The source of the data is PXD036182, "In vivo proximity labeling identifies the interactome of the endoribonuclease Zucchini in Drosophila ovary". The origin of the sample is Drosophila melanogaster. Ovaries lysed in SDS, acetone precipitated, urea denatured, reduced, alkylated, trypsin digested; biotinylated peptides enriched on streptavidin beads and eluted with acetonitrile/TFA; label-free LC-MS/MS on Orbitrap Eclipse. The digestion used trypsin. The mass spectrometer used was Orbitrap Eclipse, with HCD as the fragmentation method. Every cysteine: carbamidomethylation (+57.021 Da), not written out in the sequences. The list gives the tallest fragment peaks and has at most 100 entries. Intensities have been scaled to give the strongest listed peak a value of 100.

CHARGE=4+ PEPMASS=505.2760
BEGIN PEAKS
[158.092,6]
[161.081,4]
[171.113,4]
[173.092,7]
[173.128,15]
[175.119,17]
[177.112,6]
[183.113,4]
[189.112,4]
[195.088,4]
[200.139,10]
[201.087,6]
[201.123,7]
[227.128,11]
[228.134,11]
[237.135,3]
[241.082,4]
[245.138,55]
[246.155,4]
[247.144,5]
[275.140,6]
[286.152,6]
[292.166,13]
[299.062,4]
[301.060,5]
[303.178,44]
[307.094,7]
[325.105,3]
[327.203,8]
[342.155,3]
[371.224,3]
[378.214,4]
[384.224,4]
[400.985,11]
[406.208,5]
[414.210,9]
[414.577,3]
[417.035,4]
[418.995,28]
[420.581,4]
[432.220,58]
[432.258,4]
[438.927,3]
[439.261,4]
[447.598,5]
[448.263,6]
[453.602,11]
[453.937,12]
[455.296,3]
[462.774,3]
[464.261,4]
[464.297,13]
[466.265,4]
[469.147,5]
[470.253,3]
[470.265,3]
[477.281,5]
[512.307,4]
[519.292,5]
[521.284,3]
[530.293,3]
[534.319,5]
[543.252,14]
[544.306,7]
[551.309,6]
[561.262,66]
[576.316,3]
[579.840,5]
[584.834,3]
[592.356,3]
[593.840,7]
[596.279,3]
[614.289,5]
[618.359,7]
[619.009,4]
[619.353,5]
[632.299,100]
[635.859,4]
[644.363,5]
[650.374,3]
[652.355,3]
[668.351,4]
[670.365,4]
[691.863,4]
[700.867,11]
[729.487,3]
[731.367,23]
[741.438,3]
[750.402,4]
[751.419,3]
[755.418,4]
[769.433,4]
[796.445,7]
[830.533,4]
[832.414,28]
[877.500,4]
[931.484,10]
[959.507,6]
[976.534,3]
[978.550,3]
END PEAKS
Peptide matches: {"YKNLVHGFKVTVAEEGAR": "near certain, 99%"}
Precursor error: +0.2 ppm | Backbone bonds with an ion: 16 of 17 | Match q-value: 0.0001 | Species: Drosophila melanogaster | Neutral mass: 2017.075 Da | Order taken from the database: G7-F8
Ions assigned: 632.299 y6, 561.262 y5, 432.220 y4, 303.178 y3, 832.414 y8, 731.367 y7, 175.119 y1, 173.128 VT-CO internal, 543.252 y5-H2O, 292.166 b2, 700.867 y13(2+), 228.134 NL internal, 200.139 NL-CO internal, 931.484 y9, 414.210 y4-H2O, 327.203 NLV internal, 618.359 b5, 593.840 b10(2+), 544.306 b9(2+), 173.092 AE-CO internal, 201.123 VT internal, 201.087 AE internal, 275.140 b2-NH3, 959.507 b8, 286.152 y3-NH3, 158.092 y1-NH3, 519.292 b4, 614.289 y6-H2O, 644.363 b11(2+), 406.208 b3, 183.113 VT-H2O internal, 755.418 b6, 432.258 GFKV internal, 464.261 NLVH internal, 195.088 HG internal, 246.155 y2, 171.113 VA internal, 619.009 y17(3+), 378.214 b6(2+), 691.863 y13-H2O(2+), 750.402 y14(2+), 521.284 y10-H2O(2+), 342.155 HGF internal, 455.296 KNLV internal, 530.293 y10(2+), 470.253 HGFK internal, 584.834 b10-H2O(2+), 576.316 y16(3+), 237.135 VH internal